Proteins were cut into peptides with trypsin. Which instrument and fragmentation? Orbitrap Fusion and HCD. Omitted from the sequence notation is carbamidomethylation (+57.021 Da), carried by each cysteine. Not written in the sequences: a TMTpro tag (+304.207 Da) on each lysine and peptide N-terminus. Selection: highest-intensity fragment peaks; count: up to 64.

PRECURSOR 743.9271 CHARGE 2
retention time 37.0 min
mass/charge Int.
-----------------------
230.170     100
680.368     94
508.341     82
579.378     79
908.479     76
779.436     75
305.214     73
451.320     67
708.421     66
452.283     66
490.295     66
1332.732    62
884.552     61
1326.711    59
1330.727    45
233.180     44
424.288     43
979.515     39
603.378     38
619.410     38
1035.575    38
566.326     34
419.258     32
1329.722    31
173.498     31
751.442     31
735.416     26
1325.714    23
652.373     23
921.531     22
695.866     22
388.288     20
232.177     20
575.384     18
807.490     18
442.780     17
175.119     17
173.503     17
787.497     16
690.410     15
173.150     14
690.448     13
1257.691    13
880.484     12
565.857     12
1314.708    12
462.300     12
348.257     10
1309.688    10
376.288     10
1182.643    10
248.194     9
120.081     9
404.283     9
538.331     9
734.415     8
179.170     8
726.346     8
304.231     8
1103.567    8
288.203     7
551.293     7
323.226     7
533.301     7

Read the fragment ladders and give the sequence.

Precursor at m/z 743.9271 and 2+, hence neutral mass 1485.840 Da.

Stepping through the y ions from the C-terminus, beginning from water plus a proton (19.018):
y1 451.320: +432.302 = K(+304.21)
y2 508.341: +57.021 = G
y3 579.378: +71.037 = A
y4 708.421: +129.043 = E
y5 807.490: +99.069 = V
y6 921.531: +114.041 = N
y7 1035.575: +114.044 = N
Remaining mass between the last y ion and MH+: 451.27 = F with the terminal +304.21

b-ion series, N-terminus onward, starting at 1.007 (a proton):
b1 452.283: +451.276 = F with the terminal +304.21
b2 566.326: +114.043 = N
b3 680.368: +114.042 = N
b4 779.436: +99.068 = V
b5 908.479: +129.043 = E
b6 979.515: +71.036 = A
End of the b ladder to MH+ - H2O: 489.32 = possibly G + K(+304.21) (order not shown)

The peptide comes out as FNNVEAGK, calculated mass 1485.844 Da.

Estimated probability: 99%
Labelled peaks: 120.081 F immonium, 305.214 whole tag, 424.288 a1, 451.320 y1, 452.283 b1, 508.341 y2, 538.331 a2, 566.326 b2, 579.378 y3, 652.373 a3, 680.368 b3, 690.410 y4-H2O, 708.421 y4, 735.416 p-NH3++, 751.442 a4, 779.436 b4, 807.490 y5, 880.484 a5, 908.479 b5, 921.531 y6, 979.515 b6, 1035.575 y7